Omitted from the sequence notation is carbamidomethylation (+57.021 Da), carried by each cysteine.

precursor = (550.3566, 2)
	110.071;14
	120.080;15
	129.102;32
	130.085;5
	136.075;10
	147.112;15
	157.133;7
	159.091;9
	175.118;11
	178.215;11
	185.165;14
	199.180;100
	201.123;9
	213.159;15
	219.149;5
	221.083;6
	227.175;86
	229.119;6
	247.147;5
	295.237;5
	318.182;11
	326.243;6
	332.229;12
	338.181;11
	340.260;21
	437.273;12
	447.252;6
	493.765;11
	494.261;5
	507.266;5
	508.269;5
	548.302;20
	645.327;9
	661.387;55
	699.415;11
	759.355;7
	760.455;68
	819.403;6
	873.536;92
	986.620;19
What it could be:
1) ILIVITDGKK [0.99]
PTMs: none; Mass error: -2.4 ppm; Bond coverage: 8 of 9; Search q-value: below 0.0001; Protein: Integrin alpha-X (ITGAX, P20702); Taxon: Homo sapiens; Precursor neutral mass: 1098.699 Da; Order not fixed by the main ion series: G8-K9
Peak labels:
  129.102 y1-H2O
  130.085 y1-NH3
  147.112 y1
  185.165 int IV-CO
  199.180 a2
  213.159 int IV
  227.175 b2
  326.243 int LIV
  332.229 y3
  340.260 b3
  437.273 y8++
  447.252 y4
  548.302 y5
  661.387 y6
  760.455 y7
  873.536 y8
  986.620 y9

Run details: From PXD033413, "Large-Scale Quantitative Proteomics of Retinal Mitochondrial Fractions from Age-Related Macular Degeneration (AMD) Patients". The sample comes from Homo sapiens. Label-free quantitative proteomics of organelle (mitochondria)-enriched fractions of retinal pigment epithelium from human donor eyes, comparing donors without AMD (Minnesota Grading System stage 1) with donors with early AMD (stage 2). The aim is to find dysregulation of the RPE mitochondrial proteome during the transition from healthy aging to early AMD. Recorded for this sample: material: retinal pigment epithelium, organelle-enriched fraction; clinical group: early AMD (Minnesota Grading System stage 2). Protease used: trypsin. Acquisition was done on Orbitrap Fusion Lumos.